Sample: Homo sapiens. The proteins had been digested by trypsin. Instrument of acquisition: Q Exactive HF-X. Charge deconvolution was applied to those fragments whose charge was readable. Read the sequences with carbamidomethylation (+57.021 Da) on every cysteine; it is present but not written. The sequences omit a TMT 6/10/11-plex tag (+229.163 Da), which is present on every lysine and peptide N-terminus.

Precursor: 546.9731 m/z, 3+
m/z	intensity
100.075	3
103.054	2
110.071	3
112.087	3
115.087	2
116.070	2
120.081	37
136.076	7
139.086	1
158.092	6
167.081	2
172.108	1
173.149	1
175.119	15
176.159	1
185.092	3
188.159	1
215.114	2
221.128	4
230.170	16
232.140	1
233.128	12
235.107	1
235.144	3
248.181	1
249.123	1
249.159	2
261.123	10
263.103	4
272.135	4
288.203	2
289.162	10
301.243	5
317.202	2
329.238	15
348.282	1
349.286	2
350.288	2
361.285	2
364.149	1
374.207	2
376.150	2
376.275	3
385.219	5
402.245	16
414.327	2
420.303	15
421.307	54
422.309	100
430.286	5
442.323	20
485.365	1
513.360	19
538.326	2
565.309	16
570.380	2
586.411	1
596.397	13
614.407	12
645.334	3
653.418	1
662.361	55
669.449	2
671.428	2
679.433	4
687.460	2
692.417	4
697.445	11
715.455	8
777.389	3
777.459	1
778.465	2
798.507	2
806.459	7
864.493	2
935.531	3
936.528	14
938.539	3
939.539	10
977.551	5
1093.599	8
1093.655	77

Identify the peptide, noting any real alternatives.
VLATTFDPYLGGR - near certain, 99%

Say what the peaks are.
immonium R-NH3 (112.09) | immonium F (120.08) | immonium Y (136.08) | y1-NH3 (158.09) | y1 (175.12) | y2-NH3 (215.11) | int(TF-CO) (221.13) | intact tag (230.17) | y2 (232.14) | int(PY-CO) (233.13) | int(FD-CO) (235.11) | int(TF) (249.12) | int(PY) (261.12) | int(FD) (263.10) | y3-NH3 (272.14) | y3 (289.16) | a1 (301.24) | b1 (329.24) | int(TFD) (364.15) | int(PYL) (374.21) | int(DPY) (376.15) | y4-NH3 (385.22) | y4 (402.25) | a2 (414.33) | b2 (442.32) | a3 (485.37) | b3 (513.36) | y5 (565.31) | a4 (586.41) | b4-H2O (596.40) | b4 (614.41) | y6-NH3 (645.33) | y6 (662.36) | a5 (687.46) | b5-H2O (697.45) | b5 (715.46) | y7 (777.39) | b7 (977.55)

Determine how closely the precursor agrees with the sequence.
Computed m/z 546.9733, giving -0.3 ppm error.

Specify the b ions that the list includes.
b1, b2, b3, b4, b5 and b7.

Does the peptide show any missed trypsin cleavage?
None were missed.

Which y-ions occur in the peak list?
y1, y2, y3, y4, y5, y6 and y7.